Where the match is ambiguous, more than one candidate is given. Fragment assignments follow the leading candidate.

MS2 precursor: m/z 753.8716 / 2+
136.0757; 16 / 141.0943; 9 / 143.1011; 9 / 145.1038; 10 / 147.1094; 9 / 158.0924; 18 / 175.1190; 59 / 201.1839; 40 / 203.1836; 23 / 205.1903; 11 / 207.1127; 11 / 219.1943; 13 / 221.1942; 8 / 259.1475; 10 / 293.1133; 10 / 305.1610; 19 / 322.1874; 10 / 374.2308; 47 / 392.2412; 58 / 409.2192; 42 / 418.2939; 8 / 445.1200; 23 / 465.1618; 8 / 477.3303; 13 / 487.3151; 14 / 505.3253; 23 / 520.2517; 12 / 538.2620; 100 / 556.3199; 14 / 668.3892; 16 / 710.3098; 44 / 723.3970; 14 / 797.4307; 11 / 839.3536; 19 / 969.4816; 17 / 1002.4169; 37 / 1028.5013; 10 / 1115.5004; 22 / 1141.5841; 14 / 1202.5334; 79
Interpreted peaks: 175.1190: y1 +R, 322.1874: y2 +F, 409.2192: y3 +S, 538.2620: y4 +E, 710.3098: y6 +GD, 839.3536: y7 +E, 1002.4169: y8 +Y, 1115.5004: y9 +I, 392.2412: b1 +(itraq8)-S, 505.3253: b2 +I, 668.3892: b3 +Y, 797.4307: b4 +E, 969.4816: b6 +GD, 158.0924: y1-NH3, 305.1610: y2-NH3, 520.2517: y4-H2O, 487.3151: b2-H2O, 477.3303: a2, 293.1133: internal YE, 465.1618: internal YEGD, 136.0757: Y immonium
Ranked matches:
1. (itraq8)-SIYEGDESFR (very high)
Chemical formula: C59[13C]7H99N16[15N]O23; Calculated monoisotopic mass: 1505.7305 Da; Precursor mass error: -1.2 ppm

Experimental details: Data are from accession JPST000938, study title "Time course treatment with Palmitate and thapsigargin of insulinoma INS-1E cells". The sample derives from Rattus rattus. Sample details: material: INS-1E insulinoma cells; strain: INS-1E. The proteins had been digested by trypsin. The instrument was LTQ Orbitrap Velos, and the fragmentation method was HCD.